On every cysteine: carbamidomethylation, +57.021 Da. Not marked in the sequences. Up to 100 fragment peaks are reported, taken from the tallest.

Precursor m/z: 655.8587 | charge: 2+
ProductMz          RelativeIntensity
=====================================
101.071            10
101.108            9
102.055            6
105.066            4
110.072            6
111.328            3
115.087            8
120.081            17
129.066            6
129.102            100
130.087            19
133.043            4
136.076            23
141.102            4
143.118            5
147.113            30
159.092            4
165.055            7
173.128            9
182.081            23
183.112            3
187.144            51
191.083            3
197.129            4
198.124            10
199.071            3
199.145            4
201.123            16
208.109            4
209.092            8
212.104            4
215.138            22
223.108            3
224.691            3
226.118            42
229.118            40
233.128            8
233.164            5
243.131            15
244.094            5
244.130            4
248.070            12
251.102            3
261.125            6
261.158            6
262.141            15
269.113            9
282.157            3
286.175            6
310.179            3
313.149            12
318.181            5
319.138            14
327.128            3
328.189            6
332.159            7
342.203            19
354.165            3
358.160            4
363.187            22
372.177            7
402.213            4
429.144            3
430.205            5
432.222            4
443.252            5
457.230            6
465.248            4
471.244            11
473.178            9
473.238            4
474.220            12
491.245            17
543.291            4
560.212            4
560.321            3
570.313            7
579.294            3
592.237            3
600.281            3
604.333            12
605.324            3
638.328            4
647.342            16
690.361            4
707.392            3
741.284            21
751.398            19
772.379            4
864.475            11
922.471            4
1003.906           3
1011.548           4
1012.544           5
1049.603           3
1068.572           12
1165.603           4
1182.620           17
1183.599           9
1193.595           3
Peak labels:
| m/z | ion |
|---|---|
| 147.11 | y1 +K |
| 262.14 | y2 +D |
| 363.19 | y3 +T |
| 491.25 | y4 +Q |
| 604.33 | y5 +I |
| 751.40 | y6 +F |
| 864.48 | y7 +L |
| 1011.55 | y8 +F |
| 1068.57 | y9 +G |
| 1182.62 | y10 +N |
| 560.32 | b5 |
| 707.39 | b6 +F |
| 129.10 | y1-H2O |
| 130.09 | y1-NH3 |
| 244.13 | y2-H2O |
| 473.24 | y4-H2O |
| 474.22 | y4-NH3 |
| 1165.60 | y10-NH3 |
| 226.12 | b2-NH3 |
| 282.16 | b3-H2O |
| 430.21 | b4-NH3 |
| 543.29 | b5-NH3 |
| 690.36 | b6-NH3 |
| 101.11 | a1 |
| 647.34 | precursor-NH3(2+) |
| 318.18 | internal GFL |
| 319.14 | internal NGF |
| 432.22 | internal NGFL |
| 465.25 | internal GFLF |
| 101.07 | imm Q |
| 120.08 | imm F |
| 1012.54 | y8 M+1 |
Sequences that fit:
1. KNGFLFIQTDK: firm
Mods: none
Precursor error: -0.1 ppm
Intensity explained: 45%
Bond coverage: 10 of 10
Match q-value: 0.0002
Stretches of unproven order: none

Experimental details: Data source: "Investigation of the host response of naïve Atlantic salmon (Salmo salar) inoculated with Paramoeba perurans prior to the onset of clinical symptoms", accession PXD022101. Biological source: Salmo salar. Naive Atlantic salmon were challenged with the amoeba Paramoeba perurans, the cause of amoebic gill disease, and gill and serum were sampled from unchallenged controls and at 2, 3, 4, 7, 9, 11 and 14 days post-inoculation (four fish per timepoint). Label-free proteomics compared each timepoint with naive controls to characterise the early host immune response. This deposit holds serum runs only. Conditions of this sample: material: blood serum. The digest was prepared with trypsin. These are HCD spectra acquired on Q Exactive.